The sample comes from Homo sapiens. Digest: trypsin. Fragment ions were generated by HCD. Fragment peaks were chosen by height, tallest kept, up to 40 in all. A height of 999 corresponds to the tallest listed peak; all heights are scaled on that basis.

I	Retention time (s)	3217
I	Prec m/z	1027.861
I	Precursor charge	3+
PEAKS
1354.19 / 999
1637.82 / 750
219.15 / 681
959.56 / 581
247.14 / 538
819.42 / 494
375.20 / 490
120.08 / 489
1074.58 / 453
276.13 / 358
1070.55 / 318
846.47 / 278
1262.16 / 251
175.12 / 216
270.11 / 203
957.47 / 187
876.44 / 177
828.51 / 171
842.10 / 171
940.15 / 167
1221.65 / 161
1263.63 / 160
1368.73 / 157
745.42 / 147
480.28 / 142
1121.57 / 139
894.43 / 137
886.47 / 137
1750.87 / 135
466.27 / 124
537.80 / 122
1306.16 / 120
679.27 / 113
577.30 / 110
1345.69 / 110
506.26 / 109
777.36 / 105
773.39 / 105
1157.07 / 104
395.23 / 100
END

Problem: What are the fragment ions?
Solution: 175.12: y1 +R; 745.42: y6; 846.47: y7 +T; 959.56: y8 +L; 480.28: y8++; 1074.58: y9 +N(deam); 537.80: y9++; 1221.65: y10 +F; 1368.73: y11 +F; 1637.82: y14 +PGD; 819.42: y14++; 1121.57: y19++; 1157.07: y20++ +A; 1262.16: y22++ +PL; 1354.19: y24++ +PS; 247.14: b2 +VF; 375.20: b3 +Q; 219.15: a2; 270.11: internal PGD; 276.13: internal FQ; 395.23: internal PSPL; 466.27: internal PSPLA; 679.27: internal PGDFFN(deam); 120.08: immonium F

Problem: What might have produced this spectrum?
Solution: VFQPSPLASQFELPGDFFN(deam)LTAEEIKR, 99%